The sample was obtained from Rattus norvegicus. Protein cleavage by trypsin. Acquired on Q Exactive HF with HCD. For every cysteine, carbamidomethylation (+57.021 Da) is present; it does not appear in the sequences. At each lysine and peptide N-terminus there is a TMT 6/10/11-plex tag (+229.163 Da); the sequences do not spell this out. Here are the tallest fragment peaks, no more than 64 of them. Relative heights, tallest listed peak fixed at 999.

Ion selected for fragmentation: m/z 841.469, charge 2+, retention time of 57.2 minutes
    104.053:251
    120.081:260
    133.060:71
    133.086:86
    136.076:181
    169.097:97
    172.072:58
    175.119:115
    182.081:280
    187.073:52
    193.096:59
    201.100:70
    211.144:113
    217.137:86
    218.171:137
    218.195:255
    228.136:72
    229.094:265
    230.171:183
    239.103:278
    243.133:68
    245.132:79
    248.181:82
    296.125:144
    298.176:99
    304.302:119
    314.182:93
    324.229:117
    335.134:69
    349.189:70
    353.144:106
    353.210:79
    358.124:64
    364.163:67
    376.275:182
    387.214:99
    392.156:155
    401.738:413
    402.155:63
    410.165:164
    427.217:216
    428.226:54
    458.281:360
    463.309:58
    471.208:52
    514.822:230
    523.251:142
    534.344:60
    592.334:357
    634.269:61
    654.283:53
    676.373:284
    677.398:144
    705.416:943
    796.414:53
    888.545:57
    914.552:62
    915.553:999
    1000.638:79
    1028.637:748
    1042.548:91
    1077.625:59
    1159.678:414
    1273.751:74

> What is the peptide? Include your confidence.
1. TFNLPLLMLGGGGY [99%]

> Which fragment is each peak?
| m/z | ion |
|---|---|
| 104.053 | immonium M |
| 120.081 | immonium F |
| 136.076 | immonium Y |
| 172.072 | int GGG |
| 182.081 | y1 |
| 211.144 | int LP |
| 217.137 | int LM-28 |
| 228.136 | int NL |
| 229.094 | int GGGG |
| 230.171 | intact tag |
| 239.103 | y2 |
| 245.132 | int LM |
| 296.125 | y3 |
| 324.229 | int LPL |
| 335.134 | y4-18 |
| 353.144 | y4 |
| 410.165 | y5 |
| 523.251 | y6 |
| 592.334 | b3 |
| 654.283 | y7 |
| 705.416 | b4 |
| 915.553 | b6 |
| 1000.638 | a7 |
| 1028.637 | b7 |
| 1159.678 | b8 |

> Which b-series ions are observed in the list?
b3, b4, b6, b7 and b8.

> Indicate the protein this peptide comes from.
histone deacetylase (Hdac2, B1WBY8), residues 349 to 362.

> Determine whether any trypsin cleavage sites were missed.
Count: 0.

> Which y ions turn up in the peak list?
y1, y2, y3, y4, y5, y6 and y7.